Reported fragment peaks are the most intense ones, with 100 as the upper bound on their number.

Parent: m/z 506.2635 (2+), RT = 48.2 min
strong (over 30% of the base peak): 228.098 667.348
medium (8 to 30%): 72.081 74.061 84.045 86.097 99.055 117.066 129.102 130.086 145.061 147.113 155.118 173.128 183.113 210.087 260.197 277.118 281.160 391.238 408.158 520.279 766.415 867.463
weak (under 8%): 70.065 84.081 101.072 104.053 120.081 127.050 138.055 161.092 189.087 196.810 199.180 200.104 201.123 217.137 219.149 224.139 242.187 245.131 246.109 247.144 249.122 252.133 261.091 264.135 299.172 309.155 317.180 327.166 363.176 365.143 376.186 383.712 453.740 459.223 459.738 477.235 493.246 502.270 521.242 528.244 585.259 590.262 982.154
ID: GSTVFEMIK
Conf.: very strong
Mods: none | Formula: C45H74N10O14S | Share of listed intensity explained: 83% | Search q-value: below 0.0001 | From protein: UDP-glucose 4-epimerase (SMACR_01166, A0A8S8ZHJ5)
Peak labels:
667.348  y(5)
228.098  b(3)-H2O
173.128  internal TV-CO
766.415  y(6)
147.113  y(1)
84.045  imm. E-H2O
277.118  internal FE
74.061  imm. T
408.158  internal FEM
183.113  internal TV-H2O
72.081  imm. V
391.238  y(3)
520.279  y(4)
86.097  imm. L/I
260.197  y(2)
117.066  a(2)
129.102  y(1)-H2O
130.086  y(1)-NH3
145.061  b(2)
867.463  y(7)
376.186  internal VFE
201.123  internal TV
120.081  imm. F
327.166  b(4)-H2O
84.081  imm. K-NH3
247.144  internal VF
246.109  b(3)
521.242  internal FEMI
502.270  y(4)-H2O
217.137  internal MI-CO
219.149  internal VF-CO
261.091  internal EM
242.187  y(2)-H2O
104.053  imm. M
249.122  internal FE-CO
127.050  b(2)-H2O
383.712  y(6)++
477.235  internal TVFE
161.092  internal ST-CO
245.131  internal MI
252.133  y(4)-NH3++
189.087  internal ST

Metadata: Sample organism: Sordaria macrospora. Sample details: strain: R19027 (wild type); genotype: wild type; genome: PRJNA391581; material: mycelium; time: 7 days; medium: BMM liquid medium; method: trypsin digestion, pH 8. Proteins were subjected to digestion with trypsin.